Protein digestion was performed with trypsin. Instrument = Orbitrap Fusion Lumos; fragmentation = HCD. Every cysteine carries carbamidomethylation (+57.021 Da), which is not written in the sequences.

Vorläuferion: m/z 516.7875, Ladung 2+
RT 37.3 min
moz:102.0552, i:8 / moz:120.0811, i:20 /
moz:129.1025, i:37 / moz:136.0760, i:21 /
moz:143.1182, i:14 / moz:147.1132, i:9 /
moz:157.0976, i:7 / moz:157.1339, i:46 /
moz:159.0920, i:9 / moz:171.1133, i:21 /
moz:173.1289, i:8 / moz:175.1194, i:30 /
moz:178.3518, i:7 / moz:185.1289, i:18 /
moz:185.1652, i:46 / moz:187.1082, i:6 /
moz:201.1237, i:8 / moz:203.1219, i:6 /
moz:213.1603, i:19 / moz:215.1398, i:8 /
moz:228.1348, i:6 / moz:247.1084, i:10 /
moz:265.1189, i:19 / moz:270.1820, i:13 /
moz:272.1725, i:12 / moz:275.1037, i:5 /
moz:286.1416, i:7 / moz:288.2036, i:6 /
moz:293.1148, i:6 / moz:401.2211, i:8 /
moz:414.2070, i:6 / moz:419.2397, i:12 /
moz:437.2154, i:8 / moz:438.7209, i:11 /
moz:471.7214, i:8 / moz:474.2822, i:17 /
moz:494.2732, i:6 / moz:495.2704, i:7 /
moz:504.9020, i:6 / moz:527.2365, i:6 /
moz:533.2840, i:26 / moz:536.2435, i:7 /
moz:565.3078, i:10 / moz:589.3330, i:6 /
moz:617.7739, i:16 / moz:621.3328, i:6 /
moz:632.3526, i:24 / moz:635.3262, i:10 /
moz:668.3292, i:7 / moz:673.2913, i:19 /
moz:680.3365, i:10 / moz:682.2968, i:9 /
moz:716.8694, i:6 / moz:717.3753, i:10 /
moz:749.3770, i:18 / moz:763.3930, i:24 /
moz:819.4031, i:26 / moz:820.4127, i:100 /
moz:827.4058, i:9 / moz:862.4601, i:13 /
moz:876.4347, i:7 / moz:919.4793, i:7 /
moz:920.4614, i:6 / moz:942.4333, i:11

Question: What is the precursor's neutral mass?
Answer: Take the m/z, subtract 1.00728, multiply what remains by 2, and you get 1031.560 Da.

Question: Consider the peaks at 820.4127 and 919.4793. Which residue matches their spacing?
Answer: Difference 99.0666, in line with valine (V) (residue mass 99.0684).

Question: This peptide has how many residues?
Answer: A total of 9 residues.

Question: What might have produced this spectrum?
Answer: LVAGCIPFR (0.99)

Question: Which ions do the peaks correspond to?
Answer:
ion	m/z
immonium F	120.0811
y(1)	175.1194
a(2)	185.1652
b(2)	213.1603
VAG internal	228.1348
y(3)	419.2397
y(6)	749.3770
y(7)	820.4127
y(8)	919.4793

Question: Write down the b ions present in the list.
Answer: b2.

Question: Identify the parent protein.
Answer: Nudix hydrolase 16, mitochondrial (NUDT16, Q9LHK1), residues 21 to 29 (other genes whose proteins hold it: 1).